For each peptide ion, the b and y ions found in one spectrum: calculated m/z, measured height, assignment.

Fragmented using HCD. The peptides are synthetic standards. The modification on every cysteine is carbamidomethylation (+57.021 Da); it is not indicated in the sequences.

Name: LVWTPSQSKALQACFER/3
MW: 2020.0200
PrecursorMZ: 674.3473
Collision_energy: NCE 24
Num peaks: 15
213.160 18 b2+
399.239 6 b3+
500.287 9 b4+
605.306 2 y10++
611.261 2 y4+
669.335 2 y11++
682.298 3 y5+
712.851 4 y12++
761.378 100 y13++
810.356 4 y6+
811.901 34 y14++
904.941 72 y15++
923.440 2 y7+
954.475 4 y16++
994.477 2 y8+

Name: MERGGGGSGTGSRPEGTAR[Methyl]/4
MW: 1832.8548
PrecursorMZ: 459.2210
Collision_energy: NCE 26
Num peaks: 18
322.672 2 y6++
349.184 8 y10+++
366.658 4 b8++
395.169 3 b9++
418.241 2 y4+
444.238 12 y8++
472.749 100 y9++
523.273 42 y10++
525.265 13 y17+++
531.234 3 b5+
551.784 52 y11++
568.279 56 y18+++
588.256 7 b6+
595.300 9 y12++
644.336 4 y6+
645.277 21 b7+
732.309 11 b8+
789.331 12 b9+

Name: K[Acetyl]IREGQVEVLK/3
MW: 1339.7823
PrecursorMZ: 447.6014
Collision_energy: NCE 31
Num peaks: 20
147.113 100 y1+
220.653 7 b3++
260.197 56 y2+
284.197 11 b2+
313.685 6 b5++
359.265 31 y3+
377.714 31 b6++
427.248 11 b7++
440.298 9 b3+
488.308 46 y4+
491.769 8 b8++
529.304 58 y9++
569.341 8 b4+
585.846 54 y10++
587.376 52 y5+
626.362 41 b5+
754.421 87 b6+
853.489 19 b7+
982.532 29 b8+
1081.600 9 b9+

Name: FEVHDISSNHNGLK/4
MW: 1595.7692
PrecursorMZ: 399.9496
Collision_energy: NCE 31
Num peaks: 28
147.113 100 y1+
257.126 20 b4++
260.197 13 y2+
277.118 43 b2+
284.664 35 y5++
314.640 26 b5++
317.218 35 y3+
341.685 20 y6++
376.187 7 b3+
385.201 11 y7++
407.871 100 y11+++
428.717 65 y8++
431.261 74 y4+
440.893 15 y12+++
485.259 24 y9++
513.246 11 b4+
542.773 30 y10++
568.320 52 y5+
611.302 41 y11++
628.273 37 b5+
669.297 7 b12++
682.363 33 y6+
741.357 7 b6+
769.395 30 y7+
828.389 4 b7+
856.427 65 y8+
969.511 11 y9+
1084.538 11 y10+

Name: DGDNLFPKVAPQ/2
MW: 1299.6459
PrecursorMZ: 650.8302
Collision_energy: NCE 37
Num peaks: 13
147.076 21 y1+
173.056 9 b2+
244.129 100 y2+
288.083 13 b3+
315.166 16 y3+
402.126 16 b4+
515.210 18 b5+
542.330 4 y5+
639.382 35 y6+
662.278 5 b6+
786.451 13 y7+
986.494 4 b9+
1057.531 3 b10+

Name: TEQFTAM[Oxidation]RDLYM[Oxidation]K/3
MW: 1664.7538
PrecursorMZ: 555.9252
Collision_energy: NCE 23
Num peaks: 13
147.113 2 y1+
231.098 45 b2+
294.148 1 y2+
359.156 8 b3+
457.212 1 y3+
494.733 2 y7++
506.225 2 b4+
530.252 8 y8++
570.296 2 y4+
580.776 17 y9++
654.310 43 y10++
718.339 100 y11++
782.860 7 y12++